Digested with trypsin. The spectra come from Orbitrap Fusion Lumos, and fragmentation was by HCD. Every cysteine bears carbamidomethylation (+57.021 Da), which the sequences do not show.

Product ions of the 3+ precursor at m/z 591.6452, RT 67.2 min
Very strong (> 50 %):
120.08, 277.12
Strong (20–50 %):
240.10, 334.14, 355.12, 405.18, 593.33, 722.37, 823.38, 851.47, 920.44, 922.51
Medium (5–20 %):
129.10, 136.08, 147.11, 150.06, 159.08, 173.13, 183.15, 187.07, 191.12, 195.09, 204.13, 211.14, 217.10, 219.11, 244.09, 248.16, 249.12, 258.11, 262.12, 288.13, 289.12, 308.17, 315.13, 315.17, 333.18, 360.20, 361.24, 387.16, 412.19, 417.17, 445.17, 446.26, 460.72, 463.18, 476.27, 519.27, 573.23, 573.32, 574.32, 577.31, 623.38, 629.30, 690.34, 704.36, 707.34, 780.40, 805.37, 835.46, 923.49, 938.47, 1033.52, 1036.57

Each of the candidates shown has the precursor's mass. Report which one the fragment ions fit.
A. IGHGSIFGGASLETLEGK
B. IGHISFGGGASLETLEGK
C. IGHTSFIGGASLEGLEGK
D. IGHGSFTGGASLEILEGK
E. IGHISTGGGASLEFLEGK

E, sequence IGHISTGGGASLEFLEGK. b and y ion matches: 5 for A, 5 for B, 5 for C, 5 for D and 9 for E.

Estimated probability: 0.99
Labelled peaks: {"120.08": "immonium F", "129.10": "y1-H2O+", "147.11": "y1+", "204.13": "y2+", "308.17": "b3+", "315.17": "y3-H2O+", "446.26": "y4+", "593.33": "y5+", "704.36": "y6-H2O+", "722.37": "y6+", "780.40": "b9+", "835.46": "y7+", "938.47": "b11+", "1033.52": "y10-NH3+"}